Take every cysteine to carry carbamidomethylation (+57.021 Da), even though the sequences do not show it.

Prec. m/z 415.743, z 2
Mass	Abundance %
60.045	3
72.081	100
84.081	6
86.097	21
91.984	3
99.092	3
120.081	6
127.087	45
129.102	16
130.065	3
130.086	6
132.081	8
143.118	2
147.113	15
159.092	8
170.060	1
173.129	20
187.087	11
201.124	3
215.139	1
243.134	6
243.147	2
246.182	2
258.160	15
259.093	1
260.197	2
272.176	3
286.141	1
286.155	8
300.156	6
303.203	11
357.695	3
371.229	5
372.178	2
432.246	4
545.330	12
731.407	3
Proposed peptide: VWLEGVK, probability 99%
Modifications: none; Chemical formula: C40H63N9O10; Monoisotopic mass: 829.4698 Da; Explained intensity: 66%; Observed mass: 829.471 Da; Residues the ladder does not order: none
Interpreted peaks: imm V at 72.081, imm K-NH3 at 84.081, imm L/I at 86.097, y1-H2O at 129.102, y1-NH3 at 130.086, y1 at 147.113, imm W at 159.092, int. LE-CO at 215.139, int. LE at 243.134, y2 at 246.182, a2 at 258.160, int. EGV at 286.141, b2 at 286.155, int. LEG at 300.156, y3 at 303.203, y6-NH3++ at 357.695, y4 at 432.246, y5 at 545.330, y6 at 731.407

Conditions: The analysed material came from Vibrio anguillarum. The study examines how the fish pathogen Vibrio anguillarum adapts its proteome to conditions mimicking vibriosis: growth phase, oxidative stress, iron limitation and exposure to salmon serum (complement). Cell pellets and secretomes were profiled by label-free proteomics. Protease: trypsin. Instrument: Q Exactive, HCD.